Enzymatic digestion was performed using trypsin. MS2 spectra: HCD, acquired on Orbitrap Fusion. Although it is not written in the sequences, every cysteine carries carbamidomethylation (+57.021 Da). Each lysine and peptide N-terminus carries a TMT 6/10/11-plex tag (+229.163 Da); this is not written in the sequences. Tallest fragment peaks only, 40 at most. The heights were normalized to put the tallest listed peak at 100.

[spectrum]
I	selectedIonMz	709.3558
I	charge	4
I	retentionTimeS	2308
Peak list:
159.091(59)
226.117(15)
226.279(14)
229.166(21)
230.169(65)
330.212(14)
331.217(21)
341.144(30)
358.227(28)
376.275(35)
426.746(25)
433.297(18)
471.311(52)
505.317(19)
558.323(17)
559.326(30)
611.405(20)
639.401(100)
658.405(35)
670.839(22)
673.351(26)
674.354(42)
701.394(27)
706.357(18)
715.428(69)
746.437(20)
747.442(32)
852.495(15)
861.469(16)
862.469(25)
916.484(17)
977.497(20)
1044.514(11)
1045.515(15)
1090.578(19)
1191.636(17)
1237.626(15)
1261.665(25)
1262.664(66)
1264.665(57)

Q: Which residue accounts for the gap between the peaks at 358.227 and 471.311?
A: Gap: 113.084 | Match: leucine or isoleucine (L/I) | Residue mass: 113.084

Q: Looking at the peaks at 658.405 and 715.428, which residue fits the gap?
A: The separation is 57.023, consistent with glycine (G) at residue mass 57.021.

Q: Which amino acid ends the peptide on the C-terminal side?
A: It is lysine (K).

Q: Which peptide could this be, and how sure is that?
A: {"QLPAPQDEEWASSDAQHGPQGK": "99%"}

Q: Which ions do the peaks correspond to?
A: Imm-W 159.091; int(PQ) 226.117; cleaved tag 230.169; int(PQD) 341.144; b1+ 358.227; y1+ 376.275; y6++ 426.746; y2+ 433.297; b2+ 471.311; a4+ 611.405; b4+ 639.401; y4+ 658.405; y11++ 670.839; y12++ 706.357; y5+ 715.428; b8-H2O+ 1090.578; b9+ 1237.626

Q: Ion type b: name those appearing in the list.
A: b1, b2, b4 and b9.

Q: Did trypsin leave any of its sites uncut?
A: Missed sites: 0.